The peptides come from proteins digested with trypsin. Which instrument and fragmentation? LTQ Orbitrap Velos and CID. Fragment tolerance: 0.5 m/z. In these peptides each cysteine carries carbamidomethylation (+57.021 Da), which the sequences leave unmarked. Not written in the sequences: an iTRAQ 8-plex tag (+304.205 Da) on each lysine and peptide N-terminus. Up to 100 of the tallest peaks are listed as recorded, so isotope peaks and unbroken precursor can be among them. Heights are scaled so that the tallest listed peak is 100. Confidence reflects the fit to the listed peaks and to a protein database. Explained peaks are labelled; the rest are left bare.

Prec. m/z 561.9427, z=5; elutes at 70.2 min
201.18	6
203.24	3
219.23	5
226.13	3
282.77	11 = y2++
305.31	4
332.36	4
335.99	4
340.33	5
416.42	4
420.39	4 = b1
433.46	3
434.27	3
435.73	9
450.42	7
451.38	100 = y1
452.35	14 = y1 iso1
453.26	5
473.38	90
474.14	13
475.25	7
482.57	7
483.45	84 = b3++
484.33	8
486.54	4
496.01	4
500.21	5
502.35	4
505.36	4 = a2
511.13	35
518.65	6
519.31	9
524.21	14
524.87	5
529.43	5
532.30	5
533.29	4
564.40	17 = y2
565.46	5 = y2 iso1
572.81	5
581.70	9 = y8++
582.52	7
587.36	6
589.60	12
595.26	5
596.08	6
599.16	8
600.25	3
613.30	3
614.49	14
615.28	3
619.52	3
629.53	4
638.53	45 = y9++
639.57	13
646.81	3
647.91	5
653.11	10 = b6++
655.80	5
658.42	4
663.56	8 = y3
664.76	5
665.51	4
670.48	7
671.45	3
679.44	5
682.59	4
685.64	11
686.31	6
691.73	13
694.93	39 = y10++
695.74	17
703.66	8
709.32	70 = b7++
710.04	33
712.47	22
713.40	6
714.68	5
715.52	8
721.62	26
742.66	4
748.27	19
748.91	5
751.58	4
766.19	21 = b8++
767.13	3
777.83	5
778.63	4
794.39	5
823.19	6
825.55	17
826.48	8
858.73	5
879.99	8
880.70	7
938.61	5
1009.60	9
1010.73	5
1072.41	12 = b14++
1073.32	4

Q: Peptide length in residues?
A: It has 17 residues.

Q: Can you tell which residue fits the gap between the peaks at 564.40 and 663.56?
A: Here the gap is 99.16, a match for valine (V) with its residue mass of 99.07.

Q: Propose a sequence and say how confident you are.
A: DIKPQNLLLDPDTAVLK (0.99)